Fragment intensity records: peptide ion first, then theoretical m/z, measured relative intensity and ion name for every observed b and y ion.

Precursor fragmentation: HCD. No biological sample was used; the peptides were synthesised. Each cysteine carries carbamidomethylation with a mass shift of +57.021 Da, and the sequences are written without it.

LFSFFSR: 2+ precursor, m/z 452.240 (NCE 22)
> 261.160 <27> (b2+)
> 348.192 <4> (b3+)
> 395.698 <2> (y6++)
> 409.219 <7> (y3+)
> 556.288 <10> (y4+)
> 643.320 <100> (y5+)
> 790.388 <16> (y6+)

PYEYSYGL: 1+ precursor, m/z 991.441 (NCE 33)
> 189.123 <3> (y2+)
> 261.123 <57> (b2+)
> 352.187 <7> (y3+)
> 390.166 <100> (b3+)
> 439.219 <2> (y4+)
> 553.229 <19> (b4+)
> 602.282 <2> (y5+)
> 640.261 <10> (b5+)
> 803.325 <2> (b6+)

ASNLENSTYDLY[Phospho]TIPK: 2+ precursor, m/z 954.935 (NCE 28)
> 147.113 <5> (y1+)
> 159.076 <1> (b2+)
> 244.166 <100> (y2+)
> 273.119 <46> (b3+)
> 357.250 <9> (y3+)
> 386.203 <26> (b4+)
> 458.297 <13> (y4+)
> 515.246 <16> (b5+)
> 629.289 <6> (b6+)
> 701.327 <23> (y5+)
> 716.321 <6> (b7+)
> 762.337 <1> (y12++)
> 814.411 <17> (y6+)
> 817.369 <1> (b8+)
> 929.438 <26> (y7+)
> 980.432 <2> (b9+)
> 1092.501 <37> (y8+)
> 1095.459 <2> (b10+)
> 1193.549 <30> (y9+)
> 1208.543 <2> (b11+)
> 1280.581 <32> (y10+)
> 1394.624 <43> (y11+)
> 1523.667 <19> (y12+)
> 1552.620 <1> (b13+)
> 1636.751 <5> (y13+)